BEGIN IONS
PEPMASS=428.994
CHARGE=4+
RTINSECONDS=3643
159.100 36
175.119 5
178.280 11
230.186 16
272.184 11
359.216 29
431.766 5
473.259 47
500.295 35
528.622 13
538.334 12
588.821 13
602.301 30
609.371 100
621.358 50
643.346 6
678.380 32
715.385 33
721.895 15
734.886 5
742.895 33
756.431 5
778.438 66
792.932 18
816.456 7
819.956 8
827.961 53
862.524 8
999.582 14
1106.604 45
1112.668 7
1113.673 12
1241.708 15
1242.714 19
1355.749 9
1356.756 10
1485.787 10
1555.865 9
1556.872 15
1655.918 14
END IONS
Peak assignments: [(175.119, "y1 +R"), (159.100, "z1 +R"), (272.184, "z2 +L"), (359.216, "z3 +S"), (473.259, "z4 +N"), (602.301, "z5 +E"), (715.385, "z6 +L"), (588.821, "z10^2"), (742.895, "z13^2 +NPP"), (528.622, "z14^3 +V"), (230.186, "c2 +LV"), (538.334, "c5 +NPP"), (609.371, "c6 +A"), (862.524, "c8 +RP"), (431.766, "c8^2"), (999.582, "c9 +H"), (500.295, "c9^2"), (1112.668, "c10 +L"), (1241.708, "c11 +E"), (621.358, "c11^2"), (1355.749, "c12 +N"), (678.380, "c12^2"), (721.895, "c13^2 +S"), (1555.865, "c14 +L"), (778.438, "c14^2"), (1106.604, "z9+H"), (1485.787, "z13+H"), (1242.714, "c11 M+1"), (1356.756, "c12 M+1"), (1556.872, "c14 M+1")]
Match: LVNPPARPHLENSLR (99%)
Chemical formula: C75H125N25O21
Monoisotopic mass: 1711.9482 Da
Explained intensity: 84%
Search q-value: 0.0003
Neutral mass: 1711.947 Da
Residues the ladder does not order: N3-P5, R7-P8

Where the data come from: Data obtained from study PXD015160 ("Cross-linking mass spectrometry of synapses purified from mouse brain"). Sample source (organism): Mus musculus. Experimental condition: material: hippocampal synaptosomes; treatment: DSSO cross-linking. The protease here was trypsin. These are ETD spectra acquired on LTQ Orbitrap.